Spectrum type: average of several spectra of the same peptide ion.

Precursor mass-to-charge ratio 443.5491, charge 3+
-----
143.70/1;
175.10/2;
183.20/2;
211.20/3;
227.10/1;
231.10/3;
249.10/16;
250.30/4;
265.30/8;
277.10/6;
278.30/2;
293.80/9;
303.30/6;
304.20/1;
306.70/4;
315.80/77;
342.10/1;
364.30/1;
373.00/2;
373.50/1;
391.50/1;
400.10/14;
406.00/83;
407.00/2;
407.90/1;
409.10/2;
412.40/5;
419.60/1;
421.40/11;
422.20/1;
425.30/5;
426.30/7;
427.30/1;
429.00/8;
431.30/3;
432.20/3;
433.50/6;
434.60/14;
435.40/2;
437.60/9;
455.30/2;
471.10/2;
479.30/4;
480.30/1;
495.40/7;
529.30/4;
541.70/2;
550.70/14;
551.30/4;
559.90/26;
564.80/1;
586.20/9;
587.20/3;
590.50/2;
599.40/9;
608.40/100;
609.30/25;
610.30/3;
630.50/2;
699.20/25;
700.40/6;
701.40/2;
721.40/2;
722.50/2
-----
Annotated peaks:
175.10	y1
183.20	a2
211.20	b2
249.10	y6^3+
265.30	y4^2+
303.30	y2
315.80	y5^2+
406.00	y10^3+
495.40	y8^2+
529.30	y4
550.70	y9-H2O^2+
559.90	y9^2+
599.40	y10-H2O^2+
608.40	y10^2+
630.50	y5
699.20	b6
Leading candidate: LPEDEDTPEKR (prob. 0.99)
PTMs: none; Cleavages seen: 8 of 10; Species: Schizosaccharomyces pombe; Order not fixed by the main ion series: D4-E5, P8-E9

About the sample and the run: Sampled organism(s): Schizosaccharomyces pombe. Fragment ions were generated by CID. Fragment tolerance: 0.5 m/z.